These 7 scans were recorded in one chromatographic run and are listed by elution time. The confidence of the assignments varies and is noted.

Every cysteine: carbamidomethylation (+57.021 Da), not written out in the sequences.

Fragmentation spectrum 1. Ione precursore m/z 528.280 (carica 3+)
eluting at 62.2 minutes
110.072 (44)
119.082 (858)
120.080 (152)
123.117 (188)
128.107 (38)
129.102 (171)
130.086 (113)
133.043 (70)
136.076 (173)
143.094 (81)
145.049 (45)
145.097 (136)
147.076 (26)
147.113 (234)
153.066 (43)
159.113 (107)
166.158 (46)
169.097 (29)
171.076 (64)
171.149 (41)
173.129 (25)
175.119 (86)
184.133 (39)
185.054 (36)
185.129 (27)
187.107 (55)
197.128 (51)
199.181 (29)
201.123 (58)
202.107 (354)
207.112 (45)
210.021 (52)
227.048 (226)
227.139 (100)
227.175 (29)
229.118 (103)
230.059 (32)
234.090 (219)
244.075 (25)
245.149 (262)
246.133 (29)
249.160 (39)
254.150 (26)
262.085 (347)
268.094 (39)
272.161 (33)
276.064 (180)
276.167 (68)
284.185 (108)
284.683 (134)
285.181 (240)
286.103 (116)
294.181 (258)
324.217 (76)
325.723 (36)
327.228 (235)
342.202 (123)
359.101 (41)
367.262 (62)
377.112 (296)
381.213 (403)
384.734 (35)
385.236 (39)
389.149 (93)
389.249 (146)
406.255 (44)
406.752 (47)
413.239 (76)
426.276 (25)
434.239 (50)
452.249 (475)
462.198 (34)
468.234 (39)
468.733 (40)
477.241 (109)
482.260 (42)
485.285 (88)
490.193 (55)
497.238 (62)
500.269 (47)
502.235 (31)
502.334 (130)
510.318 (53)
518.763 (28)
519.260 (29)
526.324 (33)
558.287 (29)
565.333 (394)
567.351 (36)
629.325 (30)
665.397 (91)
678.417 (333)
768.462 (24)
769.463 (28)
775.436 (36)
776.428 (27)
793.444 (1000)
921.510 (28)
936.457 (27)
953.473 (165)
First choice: SVIGM[Oxidation]GTGAGAYILTR 0.99
Stretches of unproven order: S1-V2, I3-T7, G8-A11
Peaks accounted for: 175.119 [y1], 276.167 [y2], 389.249 [y3], 502.334 [y4], 665.397 [y5], 921.510 [y9], 187.107 [b2], 775.436 [y7-18], 776.428 [y7-17], 169.097 [b2-18], 159.113 [a2], 136.076 [Y immonium]
Probable co-eluting peptide: TCDLLASFK, 2+, precursor 527.77. Ions: 147.113 [y1], 262.085 [b2], 294.181 [y2], 377.112 [b3], 381.213 [y3], 452.249 [y4], 490.193 [b4], 565.333 [y5], 678.417 [y6], 793.444 [y7], 953.473 [y8]

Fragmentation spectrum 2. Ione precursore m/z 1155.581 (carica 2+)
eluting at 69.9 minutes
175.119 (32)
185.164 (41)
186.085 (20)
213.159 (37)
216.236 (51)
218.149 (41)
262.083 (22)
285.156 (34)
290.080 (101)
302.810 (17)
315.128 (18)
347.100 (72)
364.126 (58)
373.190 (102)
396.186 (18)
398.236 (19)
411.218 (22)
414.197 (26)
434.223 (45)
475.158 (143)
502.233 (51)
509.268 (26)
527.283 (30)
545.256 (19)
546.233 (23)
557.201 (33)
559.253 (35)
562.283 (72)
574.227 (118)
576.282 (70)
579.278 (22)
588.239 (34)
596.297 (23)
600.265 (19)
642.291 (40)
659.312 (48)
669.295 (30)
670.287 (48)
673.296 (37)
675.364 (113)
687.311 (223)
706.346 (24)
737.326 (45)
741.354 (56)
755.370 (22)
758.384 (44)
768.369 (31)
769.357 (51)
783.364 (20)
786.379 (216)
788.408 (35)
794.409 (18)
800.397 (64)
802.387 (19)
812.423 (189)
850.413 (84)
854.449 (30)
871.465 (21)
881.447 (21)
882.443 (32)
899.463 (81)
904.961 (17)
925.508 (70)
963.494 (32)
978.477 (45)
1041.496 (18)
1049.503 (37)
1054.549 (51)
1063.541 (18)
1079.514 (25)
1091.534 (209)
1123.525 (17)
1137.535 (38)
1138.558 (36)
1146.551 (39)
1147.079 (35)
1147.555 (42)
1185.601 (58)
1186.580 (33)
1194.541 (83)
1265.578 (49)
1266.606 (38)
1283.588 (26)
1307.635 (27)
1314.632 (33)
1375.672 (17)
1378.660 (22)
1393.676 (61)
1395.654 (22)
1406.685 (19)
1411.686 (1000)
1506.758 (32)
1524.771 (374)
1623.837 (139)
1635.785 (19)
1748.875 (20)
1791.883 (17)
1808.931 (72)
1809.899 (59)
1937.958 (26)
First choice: LVCEGQVLPEMEIHLQTDAK 0.99
Stretches of unproven order: L1-V2, T17-D18, A19-K20
Peaks accounted for: 218.149 [y2], 434.223 [y4], 562.283 [y5], 675.364 [y6], 812.423 [y7], 925.508 [y8], 1054.549 [y9], 1185.601 [y10], 1314.632 [y11], 1411.686 [y12], 706.346 [y12^2], 1524.771 [y13], 1623.837 [y14], 1808.931 [y16], 904.961 [y16^2], 1937.958 [y17], 1049.503 [y18^2], 213.159 [b2], 373.190 [b3], 502.233 [b4], 559.253 [b5], 687.311 [b6], 786.379 [b7], 899.463 [b8], 1635.785 [b14], 1748.875 [b15], 545.256 [y5-17], 794.409 [y7-18], 1393.676 [y12-18], 1506.758 [y13-18], 1791.883 [y16-17], 669.295 [b6-18], 670.287 [b6-17], 768.369 [b7-18], 769.357 [b7-17], 881.447 [b8-18], 882.443 [b8-17], 185.164 [a2], 659.312 [a6], 758.384 [a7], 871.465 [a8], 186.085 [int. GQ], 262.083 [int. CE-28], 285.156 [int. GQV], 290.080 [int. CE], 315.128 [int. EGQ], 347.100 [int. CEG], 398.236 [int. GQVL], 414.197 [int. EGQV], 475.158 [int. CEGQ], 600.265 [int. PEMEI], 737.326 [int. PEMEIH]

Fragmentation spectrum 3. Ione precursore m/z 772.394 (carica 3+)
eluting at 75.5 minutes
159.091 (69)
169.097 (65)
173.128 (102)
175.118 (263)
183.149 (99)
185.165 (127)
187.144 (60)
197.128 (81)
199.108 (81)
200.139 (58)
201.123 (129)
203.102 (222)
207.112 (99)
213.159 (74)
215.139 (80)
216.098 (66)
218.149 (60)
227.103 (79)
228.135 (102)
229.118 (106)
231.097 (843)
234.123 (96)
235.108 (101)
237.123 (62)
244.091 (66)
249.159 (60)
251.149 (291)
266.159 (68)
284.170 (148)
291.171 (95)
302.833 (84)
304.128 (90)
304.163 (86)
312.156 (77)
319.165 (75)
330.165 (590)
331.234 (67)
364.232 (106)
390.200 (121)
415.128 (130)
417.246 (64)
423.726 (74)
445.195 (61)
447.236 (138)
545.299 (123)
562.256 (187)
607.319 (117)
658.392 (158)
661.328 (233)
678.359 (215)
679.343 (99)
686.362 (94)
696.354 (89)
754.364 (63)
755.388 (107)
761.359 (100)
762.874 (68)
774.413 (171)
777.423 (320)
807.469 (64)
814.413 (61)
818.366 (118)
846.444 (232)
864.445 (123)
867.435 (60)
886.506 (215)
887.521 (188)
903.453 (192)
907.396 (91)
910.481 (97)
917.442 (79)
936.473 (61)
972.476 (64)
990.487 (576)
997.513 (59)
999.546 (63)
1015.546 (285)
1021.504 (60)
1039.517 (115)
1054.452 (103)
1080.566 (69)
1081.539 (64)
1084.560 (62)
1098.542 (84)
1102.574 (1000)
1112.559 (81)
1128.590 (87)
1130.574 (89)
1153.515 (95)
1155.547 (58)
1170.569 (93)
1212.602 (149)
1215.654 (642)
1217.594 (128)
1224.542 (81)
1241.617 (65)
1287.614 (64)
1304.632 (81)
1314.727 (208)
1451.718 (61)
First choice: LHLNEAVSFSNLSELVDYHK 0.99
Stretches of unproven order: L1-H2, N4-E5, H19-K20
Peaks accounted for: 284.170 [y2], 447.236 [y3], 562.256 [y4], 661.328 [y5], 774.413 [y6], 903.453 [y7], 990.487 [y8], 1217.594 [y10], 1304.632 [y11], 1451.718 [y12], 251.149 [b2], 364.232 [b3], 607.319 [b5], 304.163 [b5^2], 678.359 [b6], 777.423 [b7], 864.445 [b8], 1098.542 [b10], 1212.602 [b11], 266.159 [y2-18], 972.476 [y8-18], 1287.614 [y11-17], 761.359 [y13-17^2], 846.444 [b8-18], 423.726 [b8-18^2], 1080.566 [b10-18], 1081.539 [b10-17], 762.874 [b14-17^2]
Probable co-eluting peptide: TEVLSEDLLQIER, 2+, precursor 772.91. Ions: 175.118 [y1], 231.097 [b2], 330.165 [b3], 417.246 [y3], 545.299 [y4], 1102.574 [y9], 1215.654 [y10], 1314.727 [y11]

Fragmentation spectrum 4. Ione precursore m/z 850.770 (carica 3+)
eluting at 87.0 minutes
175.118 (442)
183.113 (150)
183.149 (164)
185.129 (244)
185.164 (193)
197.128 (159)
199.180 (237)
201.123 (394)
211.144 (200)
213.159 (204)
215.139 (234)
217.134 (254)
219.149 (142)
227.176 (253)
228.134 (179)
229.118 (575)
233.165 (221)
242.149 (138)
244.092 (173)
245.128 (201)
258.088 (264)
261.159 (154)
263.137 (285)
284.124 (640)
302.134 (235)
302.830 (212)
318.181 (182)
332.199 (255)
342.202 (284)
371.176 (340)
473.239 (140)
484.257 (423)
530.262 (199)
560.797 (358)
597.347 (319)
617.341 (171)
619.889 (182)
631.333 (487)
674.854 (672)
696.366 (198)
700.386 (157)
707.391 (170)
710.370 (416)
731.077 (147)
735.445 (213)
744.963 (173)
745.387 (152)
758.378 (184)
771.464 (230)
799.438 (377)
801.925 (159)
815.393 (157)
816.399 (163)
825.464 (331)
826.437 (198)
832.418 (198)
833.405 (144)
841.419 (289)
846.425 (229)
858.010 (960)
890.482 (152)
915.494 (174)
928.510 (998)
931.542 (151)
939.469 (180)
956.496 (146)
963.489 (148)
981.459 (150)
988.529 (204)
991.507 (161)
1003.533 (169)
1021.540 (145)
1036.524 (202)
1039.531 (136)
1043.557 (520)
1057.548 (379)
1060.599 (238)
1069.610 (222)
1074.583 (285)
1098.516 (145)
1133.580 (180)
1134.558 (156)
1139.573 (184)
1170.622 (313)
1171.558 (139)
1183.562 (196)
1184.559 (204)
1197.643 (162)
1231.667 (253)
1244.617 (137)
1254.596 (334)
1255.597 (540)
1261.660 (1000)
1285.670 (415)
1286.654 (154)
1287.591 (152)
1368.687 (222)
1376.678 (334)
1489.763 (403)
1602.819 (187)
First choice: ATEYPCLLILDPQNEFETLRK 0.90
Stretches of unproven order: A1-E3, P5-L8, P12-Q13, N14-K21
Peaks accounted for: 1036.524 [y8], 1261.660 [y10], 631.333 [y10^2], 1376.678 [y11], 1489.763 [y12], 745.387 [y12^2], 1602.819 [y13], 801.925 [y13^2], 1043.557 [y17^2], 302.134 [b3], 1244.617 [y10-17], 284.124 [b3-18], 1368.687 [b12-18]

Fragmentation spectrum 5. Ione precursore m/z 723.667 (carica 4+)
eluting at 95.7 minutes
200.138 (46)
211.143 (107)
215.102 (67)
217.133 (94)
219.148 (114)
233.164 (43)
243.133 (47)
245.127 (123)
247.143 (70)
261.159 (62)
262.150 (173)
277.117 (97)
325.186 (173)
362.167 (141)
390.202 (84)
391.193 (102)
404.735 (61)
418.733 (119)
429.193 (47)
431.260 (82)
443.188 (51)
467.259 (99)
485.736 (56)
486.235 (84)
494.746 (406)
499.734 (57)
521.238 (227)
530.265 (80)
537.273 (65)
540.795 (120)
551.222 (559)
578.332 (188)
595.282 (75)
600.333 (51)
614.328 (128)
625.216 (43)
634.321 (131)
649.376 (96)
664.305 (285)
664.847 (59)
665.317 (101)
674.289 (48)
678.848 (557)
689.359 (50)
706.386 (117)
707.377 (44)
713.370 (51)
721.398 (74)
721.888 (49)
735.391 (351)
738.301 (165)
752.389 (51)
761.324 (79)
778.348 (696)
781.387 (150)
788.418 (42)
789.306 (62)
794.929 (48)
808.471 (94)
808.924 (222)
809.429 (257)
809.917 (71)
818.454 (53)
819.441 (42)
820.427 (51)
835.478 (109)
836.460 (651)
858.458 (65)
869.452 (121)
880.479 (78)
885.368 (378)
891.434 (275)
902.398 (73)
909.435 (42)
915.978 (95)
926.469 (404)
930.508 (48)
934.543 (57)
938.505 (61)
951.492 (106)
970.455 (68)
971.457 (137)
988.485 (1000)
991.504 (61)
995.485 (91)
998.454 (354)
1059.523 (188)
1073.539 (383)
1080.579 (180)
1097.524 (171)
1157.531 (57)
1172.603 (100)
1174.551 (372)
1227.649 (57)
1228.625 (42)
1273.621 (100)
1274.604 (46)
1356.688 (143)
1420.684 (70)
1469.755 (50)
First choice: ALASVLLQDHIRDLDVVVVSVAGAFRK 0.60; or something unlisted 0.40
Peaks accounted for: 261.159 [y4^2], 578.332 [y5], 649.376 [y6], 217.133 [y6^3], 835.478 [y8], 934.543 [y9], 880.479 [b16^2], 818.454 [y8-17], 325.186 [b4-18]
Probable co-eluting peptide: KIHESAGLPFFEIFVDAPLNICESR, 4+, precursor 723.12. Ions: 262.150 [y2], 391.193 [y3], 551.222 [y4], 664.305 [y5], 778.348 [y6], 836.460 [b8], 891.434 [y7], 988.485 [y8], 1059.523 [y9], 1080.579 [b10], 1174.551 [y10], 1227.649 [b11], 1273.621 [y11], 1356.688 [b12], 1420.684 [y12]

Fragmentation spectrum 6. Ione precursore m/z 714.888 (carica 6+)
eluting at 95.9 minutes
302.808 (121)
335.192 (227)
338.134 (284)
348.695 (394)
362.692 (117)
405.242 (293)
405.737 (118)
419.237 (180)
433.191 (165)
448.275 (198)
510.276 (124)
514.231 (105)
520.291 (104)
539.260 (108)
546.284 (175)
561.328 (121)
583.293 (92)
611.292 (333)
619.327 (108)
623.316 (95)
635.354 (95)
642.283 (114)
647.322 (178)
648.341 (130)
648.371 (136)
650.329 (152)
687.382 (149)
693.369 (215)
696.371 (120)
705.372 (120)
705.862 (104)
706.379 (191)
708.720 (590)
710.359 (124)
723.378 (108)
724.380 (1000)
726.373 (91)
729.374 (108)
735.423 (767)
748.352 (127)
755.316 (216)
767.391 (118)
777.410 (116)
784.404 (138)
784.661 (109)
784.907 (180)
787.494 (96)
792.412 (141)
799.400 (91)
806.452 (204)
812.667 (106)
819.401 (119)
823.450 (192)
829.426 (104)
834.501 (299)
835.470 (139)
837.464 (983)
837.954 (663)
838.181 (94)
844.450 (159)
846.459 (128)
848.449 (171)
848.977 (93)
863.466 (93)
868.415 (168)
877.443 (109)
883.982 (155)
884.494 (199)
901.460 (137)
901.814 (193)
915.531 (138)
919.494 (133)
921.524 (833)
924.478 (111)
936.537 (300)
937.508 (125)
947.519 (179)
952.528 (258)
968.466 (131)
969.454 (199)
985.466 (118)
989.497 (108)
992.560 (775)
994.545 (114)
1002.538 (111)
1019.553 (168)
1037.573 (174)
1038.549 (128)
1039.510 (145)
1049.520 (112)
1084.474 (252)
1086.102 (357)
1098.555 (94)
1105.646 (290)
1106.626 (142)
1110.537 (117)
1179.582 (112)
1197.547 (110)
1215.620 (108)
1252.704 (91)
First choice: LLSHCLLVTLASHHPADFTPAVHASLDKFLASVSTVLTSK 0.45; or LLSHCLLVTLASHHPADFTPAVHASLDKFIASVSTVLTSK 0.45
Mass alone cannot separate the I and L versions.
Peaks accounted for (top candidate): 335.192 [y3], 448.275 [y4], 735.423 [y7], 834.501 [y8], 921.524 [y9], 992.560 [y10], 1105.646 [y11], 1252.704 [y12], 952.528 [y18^2], 635.354 [y18^3], 1086.102 [y21^2], 611.292 [b5], 724.380 [b6], 362.692 [b6^2], 837.464 [b7], 419.237 [b7^2], 936.537 [b8], 1037.573 [b9], 705.372 [b19^3], 706.379 [b6-18], 1019.553 [b9-18], 924.478 [b17-18^2], 433.191 [int. ASHH]
Probable co-eluting peptide: TAFDEAIAELDTLNEDSYK, 3+, precursor 715.67. Ions: 748.352 [b7], 755.316 [y6], 969.454 [y8], 1084.474 [y9]

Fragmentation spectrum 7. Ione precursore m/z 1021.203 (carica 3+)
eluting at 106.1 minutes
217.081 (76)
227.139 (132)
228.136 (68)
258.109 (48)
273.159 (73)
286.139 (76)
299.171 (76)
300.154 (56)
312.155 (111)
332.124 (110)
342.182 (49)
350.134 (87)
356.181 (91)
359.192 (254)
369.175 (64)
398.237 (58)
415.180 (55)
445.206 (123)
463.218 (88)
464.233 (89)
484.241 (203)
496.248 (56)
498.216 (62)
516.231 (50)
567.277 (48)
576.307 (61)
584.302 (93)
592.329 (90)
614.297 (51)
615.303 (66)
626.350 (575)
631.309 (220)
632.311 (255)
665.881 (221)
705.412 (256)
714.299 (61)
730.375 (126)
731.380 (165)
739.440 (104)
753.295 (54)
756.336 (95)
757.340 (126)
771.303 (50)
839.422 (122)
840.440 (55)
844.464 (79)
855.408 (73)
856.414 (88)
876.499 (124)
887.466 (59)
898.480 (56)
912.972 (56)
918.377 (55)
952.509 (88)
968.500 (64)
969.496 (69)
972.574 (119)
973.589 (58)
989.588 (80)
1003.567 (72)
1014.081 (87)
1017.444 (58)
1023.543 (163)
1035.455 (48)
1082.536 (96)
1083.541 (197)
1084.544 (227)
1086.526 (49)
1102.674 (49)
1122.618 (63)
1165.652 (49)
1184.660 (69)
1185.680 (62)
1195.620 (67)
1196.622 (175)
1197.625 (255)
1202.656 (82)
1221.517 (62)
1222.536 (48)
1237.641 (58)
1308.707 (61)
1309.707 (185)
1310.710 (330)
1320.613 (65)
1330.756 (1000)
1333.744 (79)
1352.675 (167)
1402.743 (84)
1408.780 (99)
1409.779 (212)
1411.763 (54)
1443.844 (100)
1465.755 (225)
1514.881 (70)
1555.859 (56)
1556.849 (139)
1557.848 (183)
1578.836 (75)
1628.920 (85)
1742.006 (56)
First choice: ESLGEDTGFVGEVLNAIPMLLHIPGLPDK 0.99
Stretches of unproven order: E1-S2, L3-E5, D6-T7, G8-V10, G11-E12, P18-M19, P24-L26, P27-K29
Peaks accounted for: 359.192 [y3], 626.350 [y6], 739.440 [y7], 876.499 [y8], 989.588 [y9], 1102.674 [y10], 1330.756 [y12], 665.881 [y12^2], 1443.844 [y13], 1514.881 [y14], 1628.920 [y15], 1742.006 [y16], 1014.081 [y19^2], 1165.652 [y22^2], 217.081 [b2], 516.231 [b5], 1035.455 [b10], 1221.517 [b12], 1320.613 [b13], 312.155 [b3-18], 369.175 [b4-18], 498.216 [b5-18], 714.299 [b7-18], 771.303 [b8-18], 918.377 [b9-18], 1017.444 [b10-18], 286.139 [int. VGE], 299.171 [int. LNA], 300.154 [int. LGE], 342.182 [int. IPM], 398.237 [int. VLNA], 415.180 [int. LGED], 592.329 [int. PMLLH], 705.412 [int. PMLLHI]

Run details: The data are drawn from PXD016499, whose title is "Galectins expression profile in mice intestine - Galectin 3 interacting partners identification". Organism: Mus musculus. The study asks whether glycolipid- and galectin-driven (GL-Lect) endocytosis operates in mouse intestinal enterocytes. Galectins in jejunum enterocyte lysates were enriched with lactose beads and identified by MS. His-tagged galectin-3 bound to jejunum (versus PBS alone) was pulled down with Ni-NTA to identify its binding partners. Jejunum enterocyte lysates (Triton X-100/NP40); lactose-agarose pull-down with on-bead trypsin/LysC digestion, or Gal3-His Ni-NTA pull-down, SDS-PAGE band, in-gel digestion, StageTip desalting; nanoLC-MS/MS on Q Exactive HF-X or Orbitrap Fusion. Recorded for this sample: strain: C57BL/6; material: jejunum enterocytes. For digestion, trypsin was used. Fragmentation used: HCD.